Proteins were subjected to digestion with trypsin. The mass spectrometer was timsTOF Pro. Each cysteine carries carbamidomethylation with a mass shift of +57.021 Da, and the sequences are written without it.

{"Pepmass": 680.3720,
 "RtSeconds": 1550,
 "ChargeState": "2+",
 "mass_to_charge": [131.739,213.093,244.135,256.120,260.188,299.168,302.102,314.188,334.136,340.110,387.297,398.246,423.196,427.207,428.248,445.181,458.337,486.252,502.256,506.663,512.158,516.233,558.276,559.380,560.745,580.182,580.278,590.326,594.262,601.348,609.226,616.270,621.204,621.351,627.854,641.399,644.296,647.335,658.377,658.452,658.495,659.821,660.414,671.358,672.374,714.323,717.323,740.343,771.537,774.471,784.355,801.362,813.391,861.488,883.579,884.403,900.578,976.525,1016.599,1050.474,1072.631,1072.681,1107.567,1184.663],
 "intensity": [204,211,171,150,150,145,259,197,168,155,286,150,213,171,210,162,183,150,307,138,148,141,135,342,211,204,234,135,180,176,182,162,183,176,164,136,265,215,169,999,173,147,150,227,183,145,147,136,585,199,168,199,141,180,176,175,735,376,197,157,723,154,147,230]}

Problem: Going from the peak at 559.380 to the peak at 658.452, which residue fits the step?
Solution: Difference 99.072, in line with valine (V) (residue mass 99.068).

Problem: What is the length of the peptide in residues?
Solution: Number of residues: 13.

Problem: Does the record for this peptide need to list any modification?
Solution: None.

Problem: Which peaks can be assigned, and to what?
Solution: internal-EGD (302.102) | y4 (458.337) | y5 (559.380) | y11²⁺ (601.348) | y12-H2O²⁺ (627.854) | y6 (658.452) | precursor-H2O²⁺ (671.358) | y7 (771.537) | b8 (801.362) | b9-H2O (884.403) | y8 (900.578) | y10 (1072.631) | y11-NH3 (1184.663)

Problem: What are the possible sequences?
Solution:
1) SAEGDELVTVVLK: 99%

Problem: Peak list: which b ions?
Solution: b8.

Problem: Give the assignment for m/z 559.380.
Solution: The m/z 559.380 peak is y5, meaning the last 5 residues (TVVLK), charge 1+.